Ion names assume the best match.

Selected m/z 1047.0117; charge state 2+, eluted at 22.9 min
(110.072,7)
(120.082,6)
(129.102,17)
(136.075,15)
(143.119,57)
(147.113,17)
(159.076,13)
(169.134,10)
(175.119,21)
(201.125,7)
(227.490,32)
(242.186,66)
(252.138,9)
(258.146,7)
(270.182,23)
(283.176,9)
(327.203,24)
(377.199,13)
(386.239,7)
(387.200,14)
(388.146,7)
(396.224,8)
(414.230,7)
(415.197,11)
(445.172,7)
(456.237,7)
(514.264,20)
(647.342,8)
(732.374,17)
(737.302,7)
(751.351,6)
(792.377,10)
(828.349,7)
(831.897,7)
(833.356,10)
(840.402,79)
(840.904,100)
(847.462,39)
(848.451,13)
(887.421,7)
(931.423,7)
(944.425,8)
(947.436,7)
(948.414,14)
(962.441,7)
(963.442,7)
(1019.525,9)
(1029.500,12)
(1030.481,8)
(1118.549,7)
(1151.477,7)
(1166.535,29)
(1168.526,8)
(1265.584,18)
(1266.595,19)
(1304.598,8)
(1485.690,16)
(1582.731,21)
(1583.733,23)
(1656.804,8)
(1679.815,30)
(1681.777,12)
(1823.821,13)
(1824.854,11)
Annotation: 147.113 [y1 +K] | 377.199 [y3 +TE] | 732.374 [y7] | 962.441 [y9 +DD] | 1166.535 [y11 +GF] | 1265.584 [y12 +V] | 1485.690 [y14 +GY] | 1582.731 [y15 +P] | 1679.815 [y16 +P] | 840.402 [y16(2+)] | 1823.821 [y18 +GS] | 270.182 [b2 +(cam)-LV] | 327.203 [b3 +G] | 414.230 [b4 +S] | 129.102 [y1-18] | 258.146 [y2-18] | 944.425 [y9-18] | 831.897 [y16-17(2+)] | 396.224 [b4-18] | 647.342 [b7-18] | 143.119 [a1] | 242.186 [a2] | 386.239 [a4] | 415.197 [int(PPGY)] | 514.264 [int(PPGYV)] | 120.082 [imm(F)] | 136.075 [imm(Y)] | 840.904 [y16(2+) iso1] | 963.442 [y9 iso1] | 1266.595 [y12 iso1] | 1583.733 [y15 iso1]
Match: (cam)-LVGSPPGYVGFDDGGQLTEK 55%; none of these 45%
Observed mass: 2092.009 Da

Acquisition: Proteins were digested with trypsin. Recorded with HCD fragmentation (instrument: Q Exactive HF).